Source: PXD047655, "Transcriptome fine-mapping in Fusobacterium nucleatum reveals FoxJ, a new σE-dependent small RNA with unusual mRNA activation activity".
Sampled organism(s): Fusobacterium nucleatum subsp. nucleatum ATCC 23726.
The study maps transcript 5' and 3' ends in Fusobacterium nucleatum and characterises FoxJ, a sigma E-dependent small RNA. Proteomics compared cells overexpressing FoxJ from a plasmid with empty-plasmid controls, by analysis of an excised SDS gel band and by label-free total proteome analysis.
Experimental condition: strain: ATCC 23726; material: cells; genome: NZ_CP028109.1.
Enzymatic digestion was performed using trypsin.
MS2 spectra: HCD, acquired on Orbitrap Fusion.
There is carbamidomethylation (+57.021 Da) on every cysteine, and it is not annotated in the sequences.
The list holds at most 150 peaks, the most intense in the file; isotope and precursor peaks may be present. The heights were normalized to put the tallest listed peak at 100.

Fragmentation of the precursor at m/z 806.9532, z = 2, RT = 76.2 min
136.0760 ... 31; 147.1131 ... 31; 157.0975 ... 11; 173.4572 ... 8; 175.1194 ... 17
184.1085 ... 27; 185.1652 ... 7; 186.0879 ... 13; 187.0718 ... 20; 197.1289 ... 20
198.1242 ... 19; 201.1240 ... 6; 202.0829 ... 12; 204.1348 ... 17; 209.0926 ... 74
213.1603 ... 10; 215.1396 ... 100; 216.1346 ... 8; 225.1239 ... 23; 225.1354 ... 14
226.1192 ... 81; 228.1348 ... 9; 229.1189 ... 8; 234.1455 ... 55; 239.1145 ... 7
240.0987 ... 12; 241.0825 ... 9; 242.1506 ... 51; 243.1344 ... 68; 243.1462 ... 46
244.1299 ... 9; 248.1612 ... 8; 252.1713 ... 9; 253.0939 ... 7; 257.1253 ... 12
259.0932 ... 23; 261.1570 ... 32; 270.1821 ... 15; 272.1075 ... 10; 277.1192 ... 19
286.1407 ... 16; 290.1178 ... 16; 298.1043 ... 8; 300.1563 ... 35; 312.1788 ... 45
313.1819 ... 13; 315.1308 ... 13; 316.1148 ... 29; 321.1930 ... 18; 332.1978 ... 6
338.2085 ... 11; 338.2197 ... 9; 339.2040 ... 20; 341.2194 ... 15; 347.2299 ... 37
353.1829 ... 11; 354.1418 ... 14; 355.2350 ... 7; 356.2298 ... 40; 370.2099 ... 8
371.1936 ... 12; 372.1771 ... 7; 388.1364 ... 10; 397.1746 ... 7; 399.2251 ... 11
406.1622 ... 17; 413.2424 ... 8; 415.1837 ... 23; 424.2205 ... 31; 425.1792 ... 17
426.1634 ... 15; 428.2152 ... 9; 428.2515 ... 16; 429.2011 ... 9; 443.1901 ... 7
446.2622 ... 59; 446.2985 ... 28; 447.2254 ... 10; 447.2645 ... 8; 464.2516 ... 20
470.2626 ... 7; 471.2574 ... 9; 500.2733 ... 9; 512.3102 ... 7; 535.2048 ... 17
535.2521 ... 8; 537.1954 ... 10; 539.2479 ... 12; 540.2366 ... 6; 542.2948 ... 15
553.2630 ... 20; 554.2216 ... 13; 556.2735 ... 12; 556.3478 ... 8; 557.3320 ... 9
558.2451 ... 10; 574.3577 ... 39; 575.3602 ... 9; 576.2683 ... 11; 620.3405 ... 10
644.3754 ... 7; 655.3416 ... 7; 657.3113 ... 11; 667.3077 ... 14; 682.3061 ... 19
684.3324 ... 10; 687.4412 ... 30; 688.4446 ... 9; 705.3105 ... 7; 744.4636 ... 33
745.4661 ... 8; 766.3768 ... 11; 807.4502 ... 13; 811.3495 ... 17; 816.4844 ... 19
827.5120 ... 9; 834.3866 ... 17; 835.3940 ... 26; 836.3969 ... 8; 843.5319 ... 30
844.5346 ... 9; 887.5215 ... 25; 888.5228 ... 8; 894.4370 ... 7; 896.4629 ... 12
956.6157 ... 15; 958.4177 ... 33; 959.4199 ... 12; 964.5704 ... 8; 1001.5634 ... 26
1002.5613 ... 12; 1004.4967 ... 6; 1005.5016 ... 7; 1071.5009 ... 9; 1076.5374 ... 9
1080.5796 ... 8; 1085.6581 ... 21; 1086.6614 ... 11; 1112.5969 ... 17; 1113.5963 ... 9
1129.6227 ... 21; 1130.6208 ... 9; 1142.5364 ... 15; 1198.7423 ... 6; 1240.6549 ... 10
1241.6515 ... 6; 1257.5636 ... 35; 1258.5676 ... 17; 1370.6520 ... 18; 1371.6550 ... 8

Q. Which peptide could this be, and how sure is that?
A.
* EILQQNAELQVISK (99%)

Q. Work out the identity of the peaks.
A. 147.1131 is y1, 215.1396 is a2, 216.1346 is y2-H2O, 225.1239 is b2-H2O, 234.1455 is y2, 243.1344 is b2, 315.1308 is internal NAE, 338.2085 is b3-H2O, 341.2194 is internal LQV, 347.2299 is y3, 353.1829 is internal ELQ-H2O, 355.2350 is internal ILQ, 370.2099 is internal LQQ, 371.1936 is internal ELQ, 428.2152 is internal NAEL, 428.2515 is internal QVIS, 443.1901 is internal QNAE, 446.2985 is y4, 470.2626 is internal ELQV, 556.3478 is y5-H2O, 557.3320 is y5-NH3, 574.3577 is y5, 575.3602 is y5 M+1, 620.3405 is y11-H2O²⁺, 687.4412 is y6, 688.4446 is y6 M+1, 816.4844 is y7, 887.5215 is y8, 888.5228 is y8 M+1, 1001.5634 is y9, 1002.5613 is y9 M+1, 1112.5969 is y10-NH3, 1113.5963 is y10-NH3 M+1, 1129.6227 is y10, 1130.6208 is y10 M+1, 1240.6549 is y11-NH3, 1241.6515 is y11-NH3 M+1
Apparently also in the isolation window: NKIDAIFEEEYNK, 2+, precursor 806.89. Ions: 243.1462 is b2, 261.1570 is y2, 356.2298 is b3, 424.2205 is y3, 471.2574 is b4, 542.2948 is b5, 553.2630 is y4, 682.3061 is y5, 811.3495 is y6, 958.4177 is y7, 1071.5009 is y8, 1142.5364 is y9, 1257.5636 is y10, 1370.6520 is y11